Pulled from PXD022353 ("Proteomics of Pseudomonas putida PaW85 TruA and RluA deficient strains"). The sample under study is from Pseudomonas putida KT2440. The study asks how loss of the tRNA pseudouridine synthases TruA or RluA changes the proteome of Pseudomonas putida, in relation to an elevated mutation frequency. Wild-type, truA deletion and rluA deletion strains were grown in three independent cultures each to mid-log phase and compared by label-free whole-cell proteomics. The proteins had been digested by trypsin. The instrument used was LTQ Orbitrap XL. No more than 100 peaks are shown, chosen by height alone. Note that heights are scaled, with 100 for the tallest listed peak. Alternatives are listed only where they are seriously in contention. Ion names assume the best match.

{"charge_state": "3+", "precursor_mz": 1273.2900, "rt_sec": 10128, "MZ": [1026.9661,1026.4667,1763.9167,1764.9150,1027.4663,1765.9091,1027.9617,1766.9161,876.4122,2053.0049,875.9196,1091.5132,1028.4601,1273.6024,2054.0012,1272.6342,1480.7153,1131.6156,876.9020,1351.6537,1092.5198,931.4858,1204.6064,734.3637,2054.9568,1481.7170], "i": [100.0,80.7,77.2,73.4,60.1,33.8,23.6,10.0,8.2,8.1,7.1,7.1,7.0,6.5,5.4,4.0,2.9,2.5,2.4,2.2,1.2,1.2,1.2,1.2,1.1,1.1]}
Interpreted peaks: 1204.6064 is b22++; 1480.7153 is y26++; 2053.0049 is y17+; 2054.0012 is y17+ iso1
Proposed peptide: LFEELLIGDDVSPTVHPMIMVAN[Deamidated]EDYVTWDVLR
Probability correct: 25%
Other contenders: LFEELLIGDDVSPTVHPMIMVANEDYVTWDVLR as its M+1 isotope (5%)
The extra dalton could be deamidation or an isotope peak.
Measured neutral mass: 3816.848 Da